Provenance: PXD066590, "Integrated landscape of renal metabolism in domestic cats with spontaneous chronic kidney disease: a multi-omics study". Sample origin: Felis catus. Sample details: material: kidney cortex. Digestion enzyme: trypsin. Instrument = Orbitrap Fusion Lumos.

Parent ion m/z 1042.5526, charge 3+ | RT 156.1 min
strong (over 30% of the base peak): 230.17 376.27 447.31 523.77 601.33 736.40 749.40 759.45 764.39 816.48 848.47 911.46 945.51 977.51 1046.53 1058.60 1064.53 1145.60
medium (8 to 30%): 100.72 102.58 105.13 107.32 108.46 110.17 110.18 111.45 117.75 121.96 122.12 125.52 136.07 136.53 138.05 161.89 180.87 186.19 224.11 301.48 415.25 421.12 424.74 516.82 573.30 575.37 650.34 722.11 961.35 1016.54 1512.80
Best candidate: [TMT6plex]-SADFVVESVGSEVGSLGFAIEGPSQAK[TMT6plex]
Reliability: probable
PTMs: a TMT 6/10/11-plex tag on the N-terminus and a TMT 6/10/11-plex tag on K27 | Chemical formula: C133[13C]8H223N31[15N]2O46 | Calculated monoisotopic mass: 3124.6334 Da | Explained intensity: 52% | Bond coverage: 12 of 26 | Species: Felis catus
Fragment matches:
* 376.27 = y1
* 447.31 = y2
* 575.37 = y3
* 759.45 = y5
* 816.48 = y6
* 945.51 = y7
* 1058.60 = y8
* 650.34 = b4
* 749.40 = b5
* 848.47 = b6
* 977.51 = b7
* 1064.53 = b8
* 1046.53 = b8-H2O
* 1145.60 = b9-H2O
* 230.17 = whole tag